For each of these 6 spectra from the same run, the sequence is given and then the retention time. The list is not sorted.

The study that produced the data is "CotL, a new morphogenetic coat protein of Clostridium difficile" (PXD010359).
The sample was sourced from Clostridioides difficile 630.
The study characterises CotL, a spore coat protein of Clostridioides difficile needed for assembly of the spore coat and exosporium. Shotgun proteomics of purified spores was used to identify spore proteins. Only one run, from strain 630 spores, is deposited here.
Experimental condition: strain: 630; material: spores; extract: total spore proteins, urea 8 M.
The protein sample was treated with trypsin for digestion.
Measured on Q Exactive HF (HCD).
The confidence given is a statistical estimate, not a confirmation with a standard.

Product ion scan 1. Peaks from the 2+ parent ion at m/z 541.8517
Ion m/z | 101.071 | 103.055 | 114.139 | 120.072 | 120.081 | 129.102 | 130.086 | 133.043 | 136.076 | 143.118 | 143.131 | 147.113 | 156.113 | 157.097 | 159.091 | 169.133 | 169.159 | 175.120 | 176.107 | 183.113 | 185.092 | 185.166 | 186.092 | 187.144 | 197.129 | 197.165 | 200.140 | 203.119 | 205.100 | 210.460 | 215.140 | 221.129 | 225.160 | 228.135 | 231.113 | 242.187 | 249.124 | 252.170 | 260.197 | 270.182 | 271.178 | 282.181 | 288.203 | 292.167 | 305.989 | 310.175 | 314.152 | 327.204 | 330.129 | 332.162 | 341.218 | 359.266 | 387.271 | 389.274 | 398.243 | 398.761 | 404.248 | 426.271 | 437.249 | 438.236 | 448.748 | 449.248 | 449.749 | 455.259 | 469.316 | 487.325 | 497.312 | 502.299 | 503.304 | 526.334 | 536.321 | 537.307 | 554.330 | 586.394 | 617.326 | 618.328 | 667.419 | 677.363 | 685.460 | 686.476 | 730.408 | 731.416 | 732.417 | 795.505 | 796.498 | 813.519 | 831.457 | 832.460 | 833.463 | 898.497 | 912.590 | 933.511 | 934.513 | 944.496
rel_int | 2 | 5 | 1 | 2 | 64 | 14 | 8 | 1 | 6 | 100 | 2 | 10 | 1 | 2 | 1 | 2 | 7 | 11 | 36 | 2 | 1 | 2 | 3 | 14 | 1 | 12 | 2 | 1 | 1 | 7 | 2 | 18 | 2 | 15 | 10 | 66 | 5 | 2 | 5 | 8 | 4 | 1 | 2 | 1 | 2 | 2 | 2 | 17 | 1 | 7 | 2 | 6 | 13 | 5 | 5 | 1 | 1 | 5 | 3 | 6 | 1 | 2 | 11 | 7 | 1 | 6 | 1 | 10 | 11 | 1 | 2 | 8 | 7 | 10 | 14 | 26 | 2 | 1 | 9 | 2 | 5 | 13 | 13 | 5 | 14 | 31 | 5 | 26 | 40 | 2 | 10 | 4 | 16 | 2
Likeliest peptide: [Carbamidomethyl]-LVQVVQVIK - highly likely, 85%; alternatively another sequence or form - less likely, 15%
Identified fragments: 143.118 = a1 | 242.187 = a2 | 813.519 = y7 | 327.204 = internal-VQV | 129.102 = y1-H2O | 796.498 = y7-NH3 | 912.590 = y8 | 586.394 = y5 | 147.113 = y1 | 685.460 = y6 | 130.086 = y1-NH3 | 270.182 = b2 | 455.259 = internal-QVVQ | 359.266 = y3 | 487.325 = y4 | 260.197 = y2 | 426.271 = internal-VQVV | 398.243 = b3 | 101.071 = immonium Q | 252.170 = b2-H2O | 341.218 = internal-QVI | 497.312 = b4 | 469.316 = y4-H2O
Eluted at 67.1 min

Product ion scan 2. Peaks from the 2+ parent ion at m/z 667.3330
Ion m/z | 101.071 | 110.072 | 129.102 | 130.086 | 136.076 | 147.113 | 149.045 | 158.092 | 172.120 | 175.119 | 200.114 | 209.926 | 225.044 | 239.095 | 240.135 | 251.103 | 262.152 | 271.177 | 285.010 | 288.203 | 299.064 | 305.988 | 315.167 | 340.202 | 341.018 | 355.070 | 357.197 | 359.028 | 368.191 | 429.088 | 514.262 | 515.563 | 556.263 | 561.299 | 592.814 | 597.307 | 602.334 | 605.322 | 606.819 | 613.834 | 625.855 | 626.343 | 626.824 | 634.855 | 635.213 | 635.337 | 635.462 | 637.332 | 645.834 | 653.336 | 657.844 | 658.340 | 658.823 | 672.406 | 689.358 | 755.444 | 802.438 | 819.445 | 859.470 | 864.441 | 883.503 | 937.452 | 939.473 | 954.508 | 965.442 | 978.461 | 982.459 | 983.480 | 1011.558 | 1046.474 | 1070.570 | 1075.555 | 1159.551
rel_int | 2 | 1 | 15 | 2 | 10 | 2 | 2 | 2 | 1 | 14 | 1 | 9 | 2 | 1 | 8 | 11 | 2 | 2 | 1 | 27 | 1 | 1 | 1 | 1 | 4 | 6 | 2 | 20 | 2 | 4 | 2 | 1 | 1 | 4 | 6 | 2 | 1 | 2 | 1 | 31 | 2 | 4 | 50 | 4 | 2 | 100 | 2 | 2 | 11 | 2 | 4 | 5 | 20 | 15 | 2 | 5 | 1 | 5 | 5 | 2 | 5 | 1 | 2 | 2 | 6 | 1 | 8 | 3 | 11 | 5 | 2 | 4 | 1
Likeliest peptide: [Carbamyl]-RM[Oxidation]QGLQGSEIR - highly likely, 85%; alternatively another sequence or form - less likely, 15%
Identified fragments: 635.337 = precursor-CH4SO++ | 288.203 = y2 | 658.823 = precursor-NH3++ | 175.119 = y1 | 1046.474 = b9 | 658.340 = precursor-H2O++ | 859.470 = y8 | 561.299 = y5 | 271.177 = y2-NH3 | 101.071 = immonium Q | 689.358 = y6 | 158.092 = y1-NH3 | 172.120 = a1 | 200.114 = b1 | 1159.551 = b10 | 802.438 = y7
Eluted at 27.7 min

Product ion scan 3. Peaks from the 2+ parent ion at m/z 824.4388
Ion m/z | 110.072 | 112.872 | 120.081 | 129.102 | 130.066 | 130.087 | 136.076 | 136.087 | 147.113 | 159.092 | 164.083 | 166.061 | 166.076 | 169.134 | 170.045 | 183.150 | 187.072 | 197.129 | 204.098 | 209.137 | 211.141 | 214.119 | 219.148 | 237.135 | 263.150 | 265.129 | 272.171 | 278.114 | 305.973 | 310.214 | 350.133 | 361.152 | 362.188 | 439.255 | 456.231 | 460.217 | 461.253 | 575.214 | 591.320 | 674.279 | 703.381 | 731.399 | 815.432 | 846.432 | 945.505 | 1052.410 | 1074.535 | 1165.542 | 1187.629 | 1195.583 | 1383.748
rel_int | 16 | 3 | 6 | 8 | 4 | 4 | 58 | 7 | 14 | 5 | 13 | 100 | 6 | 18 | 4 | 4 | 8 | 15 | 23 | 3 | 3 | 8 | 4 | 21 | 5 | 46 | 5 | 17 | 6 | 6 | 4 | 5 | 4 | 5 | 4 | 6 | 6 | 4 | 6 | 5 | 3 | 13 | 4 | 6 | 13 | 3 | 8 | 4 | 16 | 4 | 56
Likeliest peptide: [Formyl]-HVPVIEVDGNNVTVK - highly likely, 90%
Identified fragments: 166.061 = b1 | 1383.748 = y13 | 265.129 = b2 | 237.135 = a2 | 169.134 = internal-VP-CO | 1187.629 = y11 | 110.072 = immonium H | 197.129 = internal-VP | 147.113 = y1 | 731.399 = y7 | 945.505 = y9 | 214.119 = internal-NV | 1074.535 = y10 | 129.102 = y1-H2O | 846.432 = y8 | 461.253 = b4 | 310.214 = internal-PVI | 439.255 = internal-PVIE | 130.087 = y1-NH3 | 362.188 = b3 | 815.432 = precursor-H2O++ | 703.381 = b6
Eluted at 71.6 min

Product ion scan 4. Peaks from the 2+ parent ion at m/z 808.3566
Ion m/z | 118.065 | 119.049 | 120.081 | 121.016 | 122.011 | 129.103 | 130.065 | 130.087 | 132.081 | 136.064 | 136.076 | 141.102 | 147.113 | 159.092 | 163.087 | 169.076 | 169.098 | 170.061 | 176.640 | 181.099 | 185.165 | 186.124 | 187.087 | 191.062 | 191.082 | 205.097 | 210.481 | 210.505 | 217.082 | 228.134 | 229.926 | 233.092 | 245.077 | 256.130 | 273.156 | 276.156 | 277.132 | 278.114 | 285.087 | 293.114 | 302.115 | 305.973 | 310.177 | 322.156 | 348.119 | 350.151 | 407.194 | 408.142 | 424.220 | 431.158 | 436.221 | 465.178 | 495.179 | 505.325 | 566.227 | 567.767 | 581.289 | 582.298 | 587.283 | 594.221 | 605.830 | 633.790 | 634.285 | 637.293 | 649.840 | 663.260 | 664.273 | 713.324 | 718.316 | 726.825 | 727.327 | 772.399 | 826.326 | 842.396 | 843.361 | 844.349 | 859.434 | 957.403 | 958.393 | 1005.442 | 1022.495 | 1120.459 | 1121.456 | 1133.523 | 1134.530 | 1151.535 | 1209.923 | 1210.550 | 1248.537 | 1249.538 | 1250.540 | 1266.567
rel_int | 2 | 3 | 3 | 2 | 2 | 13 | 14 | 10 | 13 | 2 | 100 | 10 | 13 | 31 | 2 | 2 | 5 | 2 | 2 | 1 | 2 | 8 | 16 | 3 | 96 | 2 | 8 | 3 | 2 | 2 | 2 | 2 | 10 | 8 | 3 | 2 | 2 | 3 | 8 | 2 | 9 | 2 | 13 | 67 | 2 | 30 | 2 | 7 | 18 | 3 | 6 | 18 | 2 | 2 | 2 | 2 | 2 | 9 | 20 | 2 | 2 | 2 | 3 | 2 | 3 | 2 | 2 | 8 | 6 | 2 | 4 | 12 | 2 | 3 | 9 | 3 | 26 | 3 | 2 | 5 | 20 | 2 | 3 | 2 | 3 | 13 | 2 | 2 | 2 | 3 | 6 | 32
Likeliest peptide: YWDEYSK[Carbamidomethyl]YNYK - highly likely, 90%
Identified fragments: 136.076 = immonium Y | 322.156 = a2 | 1266.567 = y9 | 159.092 = immonium W | 350.151 = b2 | 859.434 = y6 | 1022.495 = y7 | 587.283 = y4 | 465.178 = b3 | 424.220 = y3 | 129.103 = y1-H2O | 1151.535 = y8 | 147.113 = y1 | 310.177 = y2 | 772.399 = y5 | 130.087 = y1-NH3 | 245.077 = internal-DE | 302.115 = internal-WD | 408.142 = internal-DEY | 718.316 = y10-NH3++ | 436.221 = internal-YSK[Carbamidomethyl] | 727.327 = y10++ M+1 | 1249.538 = y9-NH3 | 278.114 = internal-YN | 273.156 = internal-SK[Carbamidomethyl] | 431.158 = internal-WDE | 726.825 = y10++ | 594.221 = b4 | 293.114 = internal-EY | 1133.523 = y8-H2O | 407.194 = y3-NH3 | 633.790 = y9++ | 217.082 = internal-DE-CO | 566.227 = a4
Eluted at 41.1 min

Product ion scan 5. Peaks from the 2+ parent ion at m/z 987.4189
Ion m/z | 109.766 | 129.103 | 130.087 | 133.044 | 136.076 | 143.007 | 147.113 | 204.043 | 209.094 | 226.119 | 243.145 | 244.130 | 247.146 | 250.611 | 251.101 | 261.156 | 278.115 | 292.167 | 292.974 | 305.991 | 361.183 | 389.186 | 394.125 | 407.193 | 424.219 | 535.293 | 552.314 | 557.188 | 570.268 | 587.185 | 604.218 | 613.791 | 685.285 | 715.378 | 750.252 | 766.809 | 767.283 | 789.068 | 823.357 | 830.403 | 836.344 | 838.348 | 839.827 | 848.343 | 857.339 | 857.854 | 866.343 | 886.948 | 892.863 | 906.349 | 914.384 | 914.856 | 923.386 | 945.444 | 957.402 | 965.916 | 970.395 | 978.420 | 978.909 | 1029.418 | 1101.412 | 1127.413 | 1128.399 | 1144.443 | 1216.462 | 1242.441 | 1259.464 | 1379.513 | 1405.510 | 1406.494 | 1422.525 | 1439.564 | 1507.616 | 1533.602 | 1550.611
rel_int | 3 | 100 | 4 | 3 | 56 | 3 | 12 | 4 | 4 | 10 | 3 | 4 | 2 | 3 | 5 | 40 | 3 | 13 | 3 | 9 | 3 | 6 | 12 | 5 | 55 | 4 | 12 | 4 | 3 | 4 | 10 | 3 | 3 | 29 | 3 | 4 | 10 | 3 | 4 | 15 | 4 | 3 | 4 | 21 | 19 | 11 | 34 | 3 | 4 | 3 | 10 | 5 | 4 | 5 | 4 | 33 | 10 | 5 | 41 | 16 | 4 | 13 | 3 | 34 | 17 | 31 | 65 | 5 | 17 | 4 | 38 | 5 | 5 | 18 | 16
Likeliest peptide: [Carbamyl]-C[Carbamidomethyl]ERDYVYDDYKYNK - highly likely, 85%; alternatively another sequence or form - less likely, 15%
Identified fragments: 129.103 = y1-H2O | 1259.464 = b9 | 136.076 = immonium Y | 424.219 = y3 | 978.909 = precursor-NH3++ | 261.156 = y2 | 1422.525 = b10 | 1144.443 = b8 | 866.343 = b6 | 1242.441 = b9-NH3 | 715.378 = y5 | 848.343 = b6-H2O | 857.339 = b12++ | 1533.602 = b11-NH3 | 1405.510 = b10-NH3 | 1029.418 = b7 | 1550.611 = b11 | 830.403 = y6 | 292.167 = internal-YK | 1127.413 = b8-NH3 | 147.113 = y1 | 552.314 = y4 | 394.125 = internal-YDD | 914.384 = b13++ | 604.218 = b4 | 767.283 = b5 | 407.193 = y3-NH3 | 978.420 = precursor-H2O++ | 945.444 = y7 | 244.130 = y2-NH3 | 130.087 = y1-NH3 | 535.293 = y4-NH3 | 557.188 = internal-YDDY | 587.185 = b4-NH3 | 766.809 = b11-H2O++ | 204.043 = b1 | 838.348 = a6 | 750.252 = b5-NH3 | 243.145 = y2-H2O | 133.044 = immonium C(cam) | 278.115 = internal-YN
Eluted at 38.4 min

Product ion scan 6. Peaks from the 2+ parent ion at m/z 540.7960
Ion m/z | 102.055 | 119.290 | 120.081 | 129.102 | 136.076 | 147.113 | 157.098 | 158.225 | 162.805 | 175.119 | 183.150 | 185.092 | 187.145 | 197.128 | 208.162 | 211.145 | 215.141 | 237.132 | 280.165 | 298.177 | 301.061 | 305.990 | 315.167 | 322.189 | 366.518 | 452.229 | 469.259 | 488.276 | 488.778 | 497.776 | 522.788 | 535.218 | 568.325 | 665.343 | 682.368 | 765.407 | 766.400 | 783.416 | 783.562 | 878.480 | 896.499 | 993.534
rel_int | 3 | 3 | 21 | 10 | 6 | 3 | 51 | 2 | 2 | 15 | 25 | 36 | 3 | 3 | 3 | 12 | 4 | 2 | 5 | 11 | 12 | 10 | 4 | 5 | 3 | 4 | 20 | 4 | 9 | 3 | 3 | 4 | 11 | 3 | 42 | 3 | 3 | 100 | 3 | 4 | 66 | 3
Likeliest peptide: SPLTNVFFR - almost certain, 99%
Identified fragments: 783.416 = y6 | 896.499 = y7 | 157.098 = a2 | 682.368 = y5 | 185.092 = b2 | 183.150 = internal-PL-CO | 120.081 = immonium F | 469.259 = y3 | 175.119 = y1 | 211.145 = internal-PL | 568.325 = y4 | 298.177 = b3 | 280.165 = b3-H2O | 322.189 = y2 | 215.141 = internal-LT | 315.167 = internal-TNV | 452.229 = y3-NH3 | 488.276 = y8-H2O++ | 765.407 = y6-H2O | 197.128 = internal-LT-H2O | 665.343 = y5-NH3 | 187.145 = internal-LT-CO
Eluted at 76.0 min